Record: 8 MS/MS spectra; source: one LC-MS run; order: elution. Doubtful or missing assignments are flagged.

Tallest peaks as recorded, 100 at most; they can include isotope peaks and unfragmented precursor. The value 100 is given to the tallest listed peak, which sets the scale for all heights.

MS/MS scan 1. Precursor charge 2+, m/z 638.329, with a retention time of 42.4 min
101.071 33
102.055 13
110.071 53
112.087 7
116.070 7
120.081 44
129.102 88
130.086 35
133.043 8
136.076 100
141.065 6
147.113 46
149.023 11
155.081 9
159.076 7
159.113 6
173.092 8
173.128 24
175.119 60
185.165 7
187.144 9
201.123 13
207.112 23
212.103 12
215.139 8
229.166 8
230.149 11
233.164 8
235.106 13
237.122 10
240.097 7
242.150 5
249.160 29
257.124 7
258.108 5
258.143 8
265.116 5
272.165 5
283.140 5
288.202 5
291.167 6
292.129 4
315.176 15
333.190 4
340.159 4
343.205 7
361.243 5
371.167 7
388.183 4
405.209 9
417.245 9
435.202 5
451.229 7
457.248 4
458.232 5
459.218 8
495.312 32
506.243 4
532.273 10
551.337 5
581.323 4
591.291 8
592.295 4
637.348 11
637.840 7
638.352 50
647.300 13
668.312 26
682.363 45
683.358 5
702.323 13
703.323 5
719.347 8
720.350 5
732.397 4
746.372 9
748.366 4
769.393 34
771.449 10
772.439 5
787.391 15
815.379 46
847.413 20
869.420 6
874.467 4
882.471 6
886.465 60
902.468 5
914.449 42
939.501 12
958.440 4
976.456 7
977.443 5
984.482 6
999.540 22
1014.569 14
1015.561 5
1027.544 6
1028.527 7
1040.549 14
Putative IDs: {"YATGLSPQNPAR at M+1": "firm"}
Assigned peaks: imm Q = 101.071, imm R-NH3 = 112.087, imm Y = 136.076, y1 = 175.119, a2 = 207.112, b2 = 235.106, int GLS = 258.143, int NPA = 283.140, int PQN = 340.159, y3 = 343.205, y4 = 457.248, y6 = 682.363, y7 = 769.393, y8 = 882.471, b9-H2O = 914.449, y9 = 939.501, y10 = 1040.549

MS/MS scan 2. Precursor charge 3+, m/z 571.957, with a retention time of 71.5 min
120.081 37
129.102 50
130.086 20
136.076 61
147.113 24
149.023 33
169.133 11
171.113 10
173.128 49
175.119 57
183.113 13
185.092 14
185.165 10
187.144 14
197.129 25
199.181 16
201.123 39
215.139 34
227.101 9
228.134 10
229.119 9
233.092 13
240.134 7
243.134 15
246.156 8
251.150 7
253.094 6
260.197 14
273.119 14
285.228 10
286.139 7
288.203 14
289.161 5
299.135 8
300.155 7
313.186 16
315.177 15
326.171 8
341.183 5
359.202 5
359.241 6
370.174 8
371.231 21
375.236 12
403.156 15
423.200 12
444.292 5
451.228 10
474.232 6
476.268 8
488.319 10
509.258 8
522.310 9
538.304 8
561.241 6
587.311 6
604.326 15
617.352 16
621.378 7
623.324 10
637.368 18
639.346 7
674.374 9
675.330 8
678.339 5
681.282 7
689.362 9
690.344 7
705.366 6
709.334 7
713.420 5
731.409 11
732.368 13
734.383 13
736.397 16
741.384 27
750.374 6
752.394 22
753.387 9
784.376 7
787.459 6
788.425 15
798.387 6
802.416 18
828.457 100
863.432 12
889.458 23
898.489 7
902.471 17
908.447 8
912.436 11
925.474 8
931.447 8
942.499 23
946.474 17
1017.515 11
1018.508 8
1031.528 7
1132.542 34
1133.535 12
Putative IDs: {"VPSNAIDAGH[+15.9949]DVYIAR": "tentative"}
Assigned peaks: imm Y = 136.076, a2 = 169.133, y1 = 175.119, b2 = 197.129, y2 = 246.156, int SNA = 273.119, int PSN = 299.135, int AID = 300.155, y3 = 359.241, int PSNA = 370.174, b5-H2O = 451.228, y9++ = 509.258, y4 = 522.310, y5 = 621.378, y11++ = 623.324, y6 = 736.397, b8-H2O = 750.374, y7 = 889.458, y8 = 946.474, y9 = 1017.515, y10 = 1132.542, y10 13C = 1133.535

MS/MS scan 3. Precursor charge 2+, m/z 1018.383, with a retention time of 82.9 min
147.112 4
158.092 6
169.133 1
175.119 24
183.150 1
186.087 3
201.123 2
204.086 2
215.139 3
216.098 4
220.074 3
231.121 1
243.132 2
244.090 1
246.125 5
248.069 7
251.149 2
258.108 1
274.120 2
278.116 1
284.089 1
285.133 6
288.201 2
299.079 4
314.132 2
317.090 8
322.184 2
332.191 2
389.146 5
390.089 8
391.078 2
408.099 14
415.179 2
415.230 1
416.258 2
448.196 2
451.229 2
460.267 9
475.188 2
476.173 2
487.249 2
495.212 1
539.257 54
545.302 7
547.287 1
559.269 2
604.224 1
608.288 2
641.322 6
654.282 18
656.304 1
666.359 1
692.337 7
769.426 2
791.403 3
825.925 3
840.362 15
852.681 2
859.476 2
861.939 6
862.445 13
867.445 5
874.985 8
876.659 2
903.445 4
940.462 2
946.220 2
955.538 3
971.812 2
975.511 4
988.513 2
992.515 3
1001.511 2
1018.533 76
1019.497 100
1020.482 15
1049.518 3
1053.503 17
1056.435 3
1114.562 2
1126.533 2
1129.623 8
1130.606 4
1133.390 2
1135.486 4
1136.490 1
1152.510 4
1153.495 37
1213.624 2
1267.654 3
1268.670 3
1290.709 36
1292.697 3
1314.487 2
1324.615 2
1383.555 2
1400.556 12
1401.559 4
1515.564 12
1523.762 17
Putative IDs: {"C[+57.0215]SC[+57.0215]LDSC[+57.0215]PSEWN[+0.9840]SYNR": "good", "C[+57.0215]SC[+57.0215]LDSC[+57.0215]PSEWNSYN[+0.9840]R": "speculative"}
Too few site-determining ions to place the modification firmly.
Assigned peaks, taking the likeliest candidate: y1-NH3 = 158.092, y1 = 175.119, a2 = 220.074, int C[+57.0215]L-CO = 246.125, b2 = 248.069, int C[+57.0215]L = 274.120, int YN = 278.116, int PSE = 314.132, int C[+57.0215]LD = 389.146, b3-H2O = 390.089, b3 = 408.099, y4 = 539.257, y5 = 654.282, y6 = 840.362, y8 = 1056.435, y9-H2O = 1135.486, y9-H2O 13C = 1136.490, y9 = 1153.495, y11 = 1400.556, y11 13C = 1401.559, y12 = 1515.564

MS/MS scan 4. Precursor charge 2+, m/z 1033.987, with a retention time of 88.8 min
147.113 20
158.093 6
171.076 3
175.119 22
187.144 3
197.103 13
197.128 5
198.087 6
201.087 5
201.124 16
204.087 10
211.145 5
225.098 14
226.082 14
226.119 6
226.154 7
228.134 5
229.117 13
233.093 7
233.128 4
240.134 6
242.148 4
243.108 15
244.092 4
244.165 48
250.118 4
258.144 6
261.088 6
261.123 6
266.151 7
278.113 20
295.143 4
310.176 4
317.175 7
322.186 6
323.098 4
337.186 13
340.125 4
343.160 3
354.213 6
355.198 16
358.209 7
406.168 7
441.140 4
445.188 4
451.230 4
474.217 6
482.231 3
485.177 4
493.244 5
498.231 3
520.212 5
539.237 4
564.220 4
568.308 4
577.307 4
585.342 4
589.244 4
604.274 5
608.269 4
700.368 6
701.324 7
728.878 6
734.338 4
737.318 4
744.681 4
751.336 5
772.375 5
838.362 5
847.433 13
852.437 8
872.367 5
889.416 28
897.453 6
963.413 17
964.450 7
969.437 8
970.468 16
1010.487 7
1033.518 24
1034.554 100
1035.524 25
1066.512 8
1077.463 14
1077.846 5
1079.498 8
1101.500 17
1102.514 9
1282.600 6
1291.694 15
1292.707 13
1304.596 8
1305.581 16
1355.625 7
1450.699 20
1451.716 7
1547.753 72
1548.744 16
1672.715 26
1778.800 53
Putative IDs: {"YNQNPPAASNYFN[+0.9840]NVQPK": "good", "YNQNPPAASNYFNN[+0.9840]VQPK": "speculative"}
Too few site-determining ions to place the modification firmly.
Assigned peaks, taking the likeliest candidate: y1 = 147.113, y2-H2O = 226.154, int PAA = 240.134, y2 = 244.165, a2 = 250.118, b2-NH3 = 261.088, int PPA = 266.151, b2 = 278.113, int PPAA = 337.186, y3-H2O = 354.213, y3-NH3 = 355.198, b3 = 406.168, b4 = 520.212, y5-NH3 = 568.308, y5 = 585.342, int PAASNY = 604.274, y6 = 700.368, y7 = 847.433, y8 = 1010.487, y11 = 1282.600, y13 = 1450.699, y14 = 1547.753, y14 13C = 1548.744

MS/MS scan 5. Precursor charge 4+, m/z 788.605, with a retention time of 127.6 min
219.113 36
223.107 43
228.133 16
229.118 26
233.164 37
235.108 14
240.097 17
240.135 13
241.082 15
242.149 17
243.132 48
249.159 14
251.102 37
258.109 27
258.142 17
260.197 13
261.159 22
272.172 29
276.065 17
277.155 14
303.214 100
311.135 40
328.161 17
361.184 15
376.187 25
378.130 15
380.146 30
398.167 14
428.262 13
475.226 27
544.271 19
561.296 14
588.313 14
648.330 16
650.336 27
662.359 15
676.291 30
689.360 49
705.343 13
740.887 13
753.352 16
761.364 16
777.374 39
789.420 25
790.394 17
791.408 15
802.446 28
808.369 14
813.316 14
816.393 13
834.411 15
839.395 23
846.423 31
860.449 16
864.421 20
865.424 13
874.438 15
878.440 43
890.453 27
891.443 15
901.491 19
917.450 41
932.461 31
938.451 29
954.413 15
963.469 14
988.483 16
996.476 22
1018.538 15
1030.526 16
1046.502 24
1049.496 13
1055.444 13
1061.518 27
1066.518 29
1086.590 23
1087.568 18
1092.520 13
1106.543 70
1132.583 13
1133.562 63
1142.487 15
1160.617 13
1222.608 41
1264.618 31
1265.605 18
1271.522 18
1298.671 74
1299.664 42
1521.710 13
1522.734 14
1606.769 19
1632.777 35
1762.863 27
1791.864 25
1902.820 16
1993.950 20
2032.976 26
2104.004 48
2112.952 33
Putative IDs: {"QAQIDC[+57.0215]DEAQETLQEQMN[+0.9840]KLEETDKR": "good"}
Assigned peaks: y2 = 303.214, b3-NH3 = 311.135, b3 = 328.161, y5 = 648.330, y12++ = 761.364, y6 = 777.374, b7-H2O = 813.316, y13-H2O++ = 816.393, y7 = 890.453, y15++ = 932.461, y10 = 1264.618, y12 = 1521.710, y14 = 1762.863

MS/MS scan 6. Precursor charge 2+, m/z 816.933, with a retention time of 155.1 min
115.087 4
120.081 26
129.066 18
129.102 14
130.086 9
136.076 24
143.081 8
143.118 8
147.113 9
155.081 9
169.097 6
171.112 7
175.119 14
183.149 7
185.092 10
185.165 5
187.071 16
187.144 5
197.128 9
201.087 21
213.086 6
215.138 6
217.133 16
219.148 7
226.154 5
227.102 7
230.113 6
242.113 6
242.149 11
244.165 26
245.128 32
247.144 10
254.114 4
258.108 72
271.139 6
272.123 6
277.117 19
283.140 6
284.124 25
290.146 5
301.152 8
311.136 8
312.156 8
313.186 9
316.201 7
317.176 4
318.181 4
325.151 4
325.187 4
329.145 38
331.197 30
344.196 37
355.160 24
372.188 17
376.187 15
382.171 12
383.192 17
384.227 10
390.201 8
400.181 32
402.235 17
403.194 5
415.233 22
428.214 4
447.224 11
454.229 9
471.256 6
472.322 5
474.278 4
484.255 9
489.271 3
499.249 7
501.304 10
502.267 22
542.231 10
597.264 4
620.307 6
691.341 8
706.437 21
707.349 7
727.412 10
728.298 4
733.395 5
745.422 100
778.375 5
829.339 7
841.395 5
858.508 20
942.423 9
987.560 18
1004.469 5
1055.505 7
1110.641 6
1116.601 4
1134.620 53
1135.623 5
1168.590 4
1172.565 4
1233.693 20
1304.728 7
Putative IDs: {"AGEAAVFEIPFVASPK": "firm"}
Assigned peaks: int AA-CO = 115.087, imm F = 120.081, b2 = 129.066, y1-H2O = 129.102, y1-NH3 = 130.086, int AA = 143.081, int AV-CO = 143.118, y1 = 147.113, int AV = 171.112, int SP = 185.092, int GE = 187.071, int EA = 201.087, int PF-CO = 217.133, int VF-CO = 219.148, y2-H2O = 226.154, a3 = 230.113, int AAV = 242.149, y2 = 244.165, int PF = 245.128, int VF = 247.144, int EAA-H2O = 254.114, b3 = 258.108, int EAA = 272.123, int FE = 277.117, a4 = 301.152, b4-H2O = 311.136, y3-H2O = 313.186, int AVF = 318.181, b4 = 329.145, y3 = 331.197, int PFV = 344.196, a5 = 372.188, int VFE = 376.187, b5-H2O = 382.171, y4-H2O = 384.227, int FEI = 390.201, b5 = 400.181, y4 = 402.235, int PFVA = 415.233, int AVFE = 447.224, a6 = 471.256, int VFEI = 489.271, b6 = 499.249, y5 = 501.304, int PFVAS = 502.267, y7-H2O = 727.412, y7 = 745.422, y8 = 858.508, y10-H2O = 1116.601, y10 = 1134.620, y10 13C = 1135.623, y11 = 1233.693, y12 = 1304.728

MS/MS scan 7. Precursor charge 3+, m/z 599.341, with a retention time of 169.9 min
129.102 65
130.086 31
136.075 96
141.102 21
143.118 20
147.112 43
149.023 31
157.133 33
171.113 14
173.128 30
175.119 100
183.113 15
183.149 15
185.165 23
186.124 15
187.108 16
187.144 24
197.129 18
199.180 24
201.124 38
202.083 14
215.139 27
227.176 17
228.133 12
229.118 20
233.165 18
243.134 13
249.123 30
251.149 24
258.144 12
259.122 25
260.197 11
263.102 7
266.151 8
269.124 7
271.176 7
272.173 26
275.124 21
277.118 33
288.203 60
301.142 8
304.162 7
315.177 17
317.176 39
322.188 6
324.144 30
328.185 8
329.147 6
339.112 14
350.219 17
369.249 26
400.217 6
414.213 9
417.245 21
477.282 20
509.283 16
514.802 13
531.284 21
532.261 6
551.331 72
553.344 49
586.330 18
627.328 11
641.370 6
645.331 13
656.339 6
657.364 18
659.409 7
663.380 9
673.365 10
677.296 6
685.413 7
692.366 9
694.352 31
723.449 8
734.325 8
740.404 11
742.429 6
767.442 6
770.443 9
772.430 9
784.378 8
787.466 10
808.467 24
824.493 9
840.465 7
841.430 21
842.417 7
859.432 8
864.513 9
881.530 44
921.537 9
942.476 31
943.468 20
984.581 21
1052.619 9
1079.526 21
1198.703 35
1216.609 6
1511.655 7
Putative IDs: {"YLHVNILATLANLSPR at M+1": "tentative"}
Assigned peaks: imm Y = 136.075, y1 = 175.119, y4-NH3++ = 228.133, y2 = 272.173, b3 = 414.213, y5 = 586.330, b5 = 627.328, y6 = 657.364, b6 = 740.404, y7 = 770.443

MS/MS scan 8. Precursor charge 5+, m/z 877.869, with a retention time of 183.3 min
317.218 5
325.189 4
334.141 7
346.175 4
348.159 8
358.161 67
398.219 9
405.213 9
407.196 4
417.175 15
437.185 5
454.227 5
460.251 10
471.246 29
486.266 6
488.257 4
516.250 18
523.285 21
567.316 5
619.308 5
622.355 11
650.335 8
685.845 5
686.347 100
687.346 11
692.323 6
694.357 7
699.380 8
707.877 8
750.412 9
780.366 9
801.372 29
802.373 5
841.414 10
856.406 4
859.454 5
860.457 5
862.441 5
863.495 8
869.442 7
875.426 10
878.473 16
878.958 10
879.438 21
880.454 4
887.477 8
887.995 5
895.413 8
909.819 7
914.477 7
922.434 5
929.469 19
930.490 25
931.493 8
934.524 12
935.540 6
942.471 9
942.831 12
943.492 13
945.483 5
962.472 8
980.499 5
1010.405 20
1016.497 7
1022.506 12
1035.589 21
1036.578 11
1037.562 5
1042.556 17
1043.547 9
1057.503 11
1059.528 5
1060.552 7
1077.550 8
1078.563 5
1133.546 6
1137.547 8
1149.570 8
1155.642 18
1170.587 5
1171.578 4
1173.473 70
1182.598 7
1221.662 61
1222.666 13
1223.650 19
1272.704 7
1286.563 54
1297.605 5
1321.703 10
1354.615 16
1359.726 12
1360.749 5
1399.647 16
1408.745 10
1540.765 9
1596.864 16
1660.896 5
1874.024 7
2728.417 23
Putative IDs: {"YQLADHITDLQAAVKPQ[+0.9840]LAGQHLVDVYQILLKDPEGEVR": "speculative", "YQLADHITDLQAAVKPQLAGQ[+0.9840]HLVDVYQILLKDPEGEVR": "speculative", "YQLADHITDLQ[+0.9840]AAVKPQLAGQHLVDVYQILLKDPEGEVR": "speculative", "YQLADHITDLQAAVKPQLAGQHLVDVYQ[+0.9840]ILLKDPEGEVR": "speculative"}
Too few site-determining ions to place the modification firmly.
Assigned peaks, taking the likeliest candidate: b3 = 405.213, y4 = 460.251, y6 = 686.347, y6 13C = 687.346, y7 = 801.372, y7 13C = 802.373, b7 = 841.414, y15++ = 887.477, b25+++ = 909.819, a8 = 914.477, y8 = 929.469, b8 = 942.471, b26+++ = 942.831, y9 = 1042.556, b9 = 1057.503, b20-NH3++ = 1059.528, b29+++ = 1077.550, y10 = 1155.642, b10 = 1170.587, y24++ = 1359.726

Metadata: This one is from Schistosoma mansoni. Sample conditions: material: male posterior third (back end); time: adult, 45 days after mouse infection; sex: male. Cleavage enzyme: trypsin.